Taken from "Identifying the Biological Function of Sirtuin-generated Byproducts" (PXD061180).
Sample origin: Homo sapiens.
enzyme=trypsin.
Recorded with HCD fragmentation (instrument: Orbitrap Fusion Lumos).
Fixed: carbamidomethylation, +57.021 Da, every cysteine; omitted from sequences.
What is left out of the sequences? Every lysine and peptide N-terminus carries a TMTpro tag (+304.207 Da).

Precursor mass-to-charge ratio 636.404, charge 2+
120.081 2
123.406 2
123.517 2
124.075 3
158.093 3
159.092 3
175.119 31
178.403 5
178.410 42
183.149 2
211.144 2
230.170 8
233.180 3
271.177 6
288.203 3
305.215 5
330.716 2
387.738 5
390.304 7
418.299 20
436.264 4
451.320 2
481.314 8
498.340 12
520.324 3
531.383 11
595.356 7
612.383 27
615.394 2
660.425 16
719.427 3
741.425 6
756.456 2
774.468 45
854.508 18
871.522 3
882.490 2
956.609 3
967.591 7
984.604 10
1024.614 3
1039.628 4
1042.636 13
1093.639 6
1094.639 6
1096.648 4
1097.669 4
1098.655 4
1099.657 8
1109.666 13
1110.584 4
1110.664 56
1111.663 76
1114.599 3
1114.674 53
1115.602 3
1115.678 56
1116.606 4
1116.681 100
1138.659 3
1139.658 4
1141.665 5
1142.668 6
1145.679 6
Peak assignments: 175.119 y1 +R | 288.203 y2 +L | 498.340 y4 +PL | 612.383 y5 +N | 741.425 y6 +E | 854.508 y7 +I | 418.299 b1 +L | 531.383 b2 +I | 660.425 b3 +E | 774.468 b4 +N | 871.522 b5 +P | 984.604 b6 +L | 158.093 y1-NH3 | 271.177 y2-NH3 | 481.314 y4-NH3 | 595.356 y5-NH3 | 756.456 b4-H2O | 390.304 a1 | 956.609 a6 | 305.215 tag ion
ID: LIENPLLR [confident]
Molecular formula: C52[13C]7H103N13[15N]2O15 | Intensity explained: 31% | Bond coverage: 7 of 7 | Protein: SHC SH2 domain-binding protein 1 (SHCBP1, Q8NEM2) | Protein positions: 301-308 | Species: Homo sapiens | Order taken from the database: none